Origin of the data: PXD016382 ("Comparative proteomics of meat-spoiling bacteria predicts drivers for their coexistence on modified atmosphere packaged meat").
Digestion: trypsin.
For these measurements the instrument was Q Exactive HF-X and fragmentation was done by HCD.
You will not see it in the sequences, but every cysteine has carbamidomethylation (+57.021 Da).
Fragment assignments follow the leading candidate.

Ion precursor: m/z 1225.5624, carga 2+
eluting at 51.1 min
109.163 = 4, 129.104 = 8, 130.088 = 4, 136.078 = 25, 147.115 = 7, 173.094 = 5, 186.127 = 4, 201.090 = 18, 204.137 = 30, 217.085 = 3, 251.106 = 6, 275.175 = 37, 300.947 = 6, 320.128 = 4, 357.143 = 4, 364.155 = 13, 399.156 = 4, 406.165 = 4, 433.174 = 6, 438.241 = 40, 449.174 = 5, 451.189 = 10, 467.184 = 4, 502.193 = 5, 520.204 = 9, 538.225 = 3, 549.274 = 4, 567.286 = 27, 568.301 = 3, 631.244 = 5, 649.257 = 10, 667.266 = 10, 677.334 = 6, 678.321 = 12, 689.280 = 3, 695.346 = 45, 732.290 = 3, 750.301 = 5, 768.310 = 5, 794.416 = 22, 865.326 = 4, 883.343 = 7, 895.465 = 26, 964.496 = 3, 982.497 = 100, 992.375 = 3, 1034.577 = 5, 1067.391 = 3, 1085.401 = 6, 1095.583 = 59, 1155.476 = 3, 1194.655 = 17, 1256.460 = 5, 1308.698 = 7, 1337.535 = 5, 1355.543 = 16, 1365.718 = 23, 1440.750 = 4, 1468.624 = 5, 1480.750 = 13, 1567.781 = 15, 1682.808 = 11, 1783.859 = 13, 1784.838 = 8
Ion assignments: 129.104 is y1-H2O; 130.088 is y1-NH3; 136.078 is imm. Y; 147.115 is y1; 173.094 is a2; 186.127 is y2-H2O; 201.090 is b2; 204.137 is y2; 217.085 is int(SE); 251.106 is int(YS); 275.175 is y3; 364.155 is b3; 433.174 is b4-H2O; 438.241 is y4; 451.189 is b4; 467.184 is int(EYSS); 538.225 is b5; 549.274 is y5-H2O; 567.286 is y5; 649.257 is b6-H2O; 667.266 is b6; 677.334 is y6-H2O; 678.321 is y6-NH3; 695.346 is y6; 750.301 is b7-H2O; 768.310 is b7; 794.416 is y7; 865.326 is b8-H2O; 883.343 is b8; 895.465 is y8; 982.497 is y9; 1067.391 is b10-H2O; 1085.401 is b10; 1095.583 is y10; 1194.655 is y11; 1308.698 is y12; 1337.535 is b13-H2O; 1355.543 is b13; 1365.718 is y13; 1468.624 is b14; 1480.750 is y14; 1567.781 is y15; 1682.808 is y16; 1783.859 is y17
Call: AEYSSETDSDGNVISTVQEYAGK
Est. probability: 0.99
Elemental formula: C102H156N26O44
Monoisotopic mass: 2449.0769 Da
Matched intensity: 89%
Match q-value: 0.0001
Neutral mass: 2449.110 Da